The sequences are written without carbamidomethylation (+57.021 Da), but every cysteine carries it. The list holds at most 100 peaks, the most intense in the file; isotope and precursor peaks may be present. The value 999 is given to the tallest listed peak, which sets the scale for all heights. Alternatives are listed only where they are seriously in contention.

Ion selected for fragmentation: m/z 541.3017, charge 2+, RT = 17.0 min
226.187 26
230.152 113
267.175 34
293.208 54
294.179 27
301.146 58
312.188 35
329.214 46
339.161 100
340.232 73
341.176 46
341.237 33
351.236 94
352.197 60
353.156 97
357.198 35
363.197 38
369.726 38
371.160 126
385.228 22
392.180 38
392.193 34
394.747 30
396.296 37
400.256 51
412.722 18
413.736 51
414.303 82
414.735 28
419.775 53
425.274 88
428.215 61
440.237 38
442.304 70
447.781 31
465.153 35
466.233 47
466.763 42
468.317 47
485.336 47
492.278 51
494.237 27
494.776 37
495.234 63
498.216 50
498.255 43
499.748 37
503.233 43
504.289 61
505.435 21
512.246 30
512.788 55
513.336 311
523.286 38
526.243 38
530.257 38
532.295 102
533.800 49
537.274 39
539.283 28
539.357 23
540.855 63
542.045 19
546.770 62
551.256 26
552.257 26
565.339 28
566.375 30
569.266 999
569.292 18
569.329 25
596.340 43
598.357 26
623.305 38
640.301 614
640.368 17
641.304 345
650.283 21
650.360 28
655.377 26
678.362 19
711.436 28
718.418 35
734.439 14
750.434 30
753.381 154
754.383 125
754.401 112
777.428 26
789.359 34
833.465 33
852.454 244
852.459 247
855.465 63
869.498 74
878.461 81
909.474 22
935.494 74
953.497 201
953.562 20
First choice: KTVLAPTSAHG
Estimated confidence: secure
Runners-up: none close
PTMs: none
Formula: C47H80N14O15
Share of listed intensity explained: 54%
Bond coverage: 7 of 10
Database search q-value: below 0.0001
Source protein: Probable glycine dehydrogenase (decarboxylating) subunit 2 (gcvPB, Q9A354)
Position in protein: 187-197
Species: Caulobacter vibrioides
Termini: one end was not made by the enzyme
Residues whose order the peaks leave open: P6-T7, S8-A9, H10-G11
Peak assignments:
230.152 → b2
312.188 → b3-NH3
329.214 → b3
353.156 → y4-H2O
371.160 → y4
414.303 → a4
425.274 → b4-NH3
442.304 → b4
494.776 → b10-H2O++
513.336 → b5
532.295 → p-H2O++
551.256 → y6-H2O
569.266 → y6
640.301 → y7
641.304 → y7 iso1
711.436 → b7
753.381 → y8
754.383 → y8 iso1
852.459 → y9
869.498 → b9
935.494 → y10-H2O
953.497 → y10

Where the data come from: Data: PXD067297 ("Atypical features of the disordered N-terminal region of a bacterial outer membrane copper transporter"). The sample under study is from Caulobacter vibrioides NA1000. Recorded for this sample: strain: NA1000; medium: PYE. The proteins underwent trypsin digestion. These spectra were measured on timsTOF Pro.